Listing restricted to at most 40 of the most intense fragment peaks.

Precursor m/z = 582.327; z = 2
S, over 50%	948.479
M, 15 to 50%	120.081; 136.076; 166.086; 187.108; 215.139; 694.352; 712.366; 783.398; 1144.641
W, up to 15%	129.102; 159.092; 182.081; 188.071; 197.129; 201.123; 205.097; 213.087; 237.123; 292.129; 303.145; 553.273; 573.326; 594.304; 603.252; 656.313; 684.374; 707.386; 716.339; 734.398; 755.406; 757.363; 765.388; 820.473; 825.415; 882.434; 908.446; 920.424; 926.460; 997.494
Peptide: ETILIYKHF, probability 99%
Calculated monoisotopic mass: 1162.6386 Da
Intensity explained: 19%
Backbone bonds with an ion: 5 of 8
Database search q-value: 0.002
Source protein: Mitogen-activated protein kinase kinase kinase 5 (MAP3K5, Q99683)
Precursor neutral mass: 1162.639 Da
Matched peaks: 120.081 imm(F) | 136.076 imm(Y) | 166.086 y1+ | 213.087 b2-H2O+ | 303.145 y2+ | 573.326 precursor-H2O++ | 594.304 y4+ | 707.386 y5+ | 820.473 y6+

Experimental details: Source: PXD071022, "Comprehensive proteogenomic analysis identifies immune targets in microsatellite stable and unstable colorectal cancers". The sample originates from Homo sapiens. Sample conditions: material: primary tumor tissue (large intestine); clinical group: colorectal adenocarcinoma; extract: HLA class I peptides (W6/32 immunoprecipitation). Digestion enzyme: none used. For these measurements the instrument was Orbitrap Ascend.